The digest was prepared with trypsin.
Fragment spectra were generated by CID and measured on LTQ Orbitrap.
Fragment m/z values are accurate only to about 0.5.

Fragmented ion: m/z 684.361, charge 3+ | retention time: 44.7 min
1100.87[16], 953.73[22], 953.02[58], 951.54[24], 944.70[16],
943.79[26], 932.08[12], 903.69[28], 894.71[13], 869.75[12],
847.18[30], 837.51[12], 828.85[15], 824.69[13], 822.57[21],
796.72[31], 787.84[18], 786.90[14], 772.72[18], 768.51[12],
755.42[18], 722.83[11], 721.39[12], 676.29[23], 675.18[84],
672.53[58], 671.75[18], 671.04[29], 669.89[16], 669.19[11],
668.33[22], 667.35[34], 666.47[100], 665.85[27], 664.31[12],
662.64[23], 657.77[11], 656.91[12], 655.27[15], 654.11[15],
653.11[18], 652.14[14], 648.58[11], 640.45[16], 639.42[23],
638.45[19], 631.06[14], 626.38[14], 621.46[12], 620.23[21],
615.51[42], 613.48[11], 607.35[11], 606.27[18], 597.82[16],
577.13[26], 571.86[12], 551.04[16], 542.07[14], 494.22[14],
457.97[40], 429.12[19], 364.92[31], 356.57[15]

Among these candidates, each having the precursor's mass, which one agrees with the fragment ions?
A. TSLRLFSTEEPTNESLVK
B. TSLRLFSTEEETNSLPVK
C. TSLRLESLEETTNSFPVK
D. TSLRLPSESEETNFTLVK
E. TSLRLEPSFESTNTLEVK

Answer: D

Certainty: confident
Peak labels: 551.04 is b10^2; 615.51 is b11^2; 665.85 is b12^2; 721.39 is y6; 722.83 is b13^2; 755.42 is b7; 796.72 is b14^2; 822.57 is y7; 847.18 is b15^2; 903.69 is b16^2; 932.08 is y16^2; 951.54 is y8; 953.02 is b17^2